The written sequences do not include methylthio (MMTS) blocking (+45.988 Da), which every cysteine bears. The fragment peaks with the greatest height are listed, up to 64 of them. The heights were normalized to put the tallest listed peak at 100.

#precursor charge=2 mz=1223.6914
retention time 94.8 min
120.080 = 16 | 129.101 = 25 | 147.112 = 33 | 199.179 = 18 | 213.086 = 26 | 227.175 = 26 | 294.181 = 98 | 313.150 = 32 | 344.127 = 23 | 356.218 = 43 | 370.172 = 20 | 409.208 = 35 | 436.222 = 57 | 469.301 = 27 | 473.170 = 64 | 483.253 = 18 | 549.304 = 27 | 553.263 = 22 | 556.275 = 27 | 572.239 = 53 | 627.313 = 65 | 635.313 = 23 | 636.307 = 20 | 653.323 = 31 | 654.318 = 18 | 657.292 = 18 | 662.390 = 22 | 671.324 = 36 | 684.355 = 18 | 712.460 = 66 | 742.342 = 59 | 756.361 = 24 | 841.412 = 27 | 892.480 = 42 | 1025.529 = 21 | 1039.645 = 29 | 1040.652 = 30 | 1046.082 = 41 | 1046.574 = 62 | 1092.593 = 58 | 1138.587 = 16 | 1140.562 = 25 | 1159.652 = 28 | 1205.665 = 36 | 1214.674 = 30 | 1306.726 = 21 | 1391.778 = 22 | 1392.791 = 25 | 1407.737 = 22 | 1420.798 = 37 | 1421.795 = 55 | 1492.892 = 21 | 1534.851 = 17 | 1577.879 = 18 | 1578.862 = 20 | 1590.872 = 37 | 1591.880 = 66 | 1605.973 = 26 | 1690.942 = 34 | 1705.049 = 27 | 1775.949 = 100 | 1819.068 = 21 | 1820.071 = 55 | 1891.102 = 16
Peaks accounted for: 120.080 [F immonium]; 129.101 [y(1)-H2O]; 147.112 [y(1)]; 199.179 [a(2)]; 227.175 [b(2)]; 294.181 [y(2)]; 356.218 [b(3)]; 409.208 [y(3)]; 469.301 [b(4)]; 556.275 [y(4)]; 627.313 [y(5)]; 742.342 [y(6)]; 841.412 [y(7)]; 1025.529 [y(9)]; 1039.645 [b(9)]; 1040.652 [b(9) isotope]; 1046.082 [y(19) 2+]; 1046.574 [y(19) 2+ isotope]; 1214.674 [p-H2O 2+]; 1407.737 [y(13)]; 1492.892 [b(14)]; 1605.973 [b(15)]; 1705.049 [b(16)]; 1820.071 [b(17)]; 1891.102 [b(18)]
First choice: ILELLTVTRPN[+0.9840]AVALVDAFDFK
Chance of being right: 0.80

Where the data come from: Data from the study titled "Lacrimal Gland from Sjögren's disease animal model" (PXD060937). The sample analysed here came from Mus musculus. Experimental condition: material: lacrimal gland; strain: NOR/LtJ (NOD-derived); health: Sjögren's disease model (dry eye); time: 38 weeks of age; extract: urea lysate, S-Trap tryptic digest. Protease for the digest: trypsin. Instrument = Orbitrap Fusion ETD; fragmentation = HCD.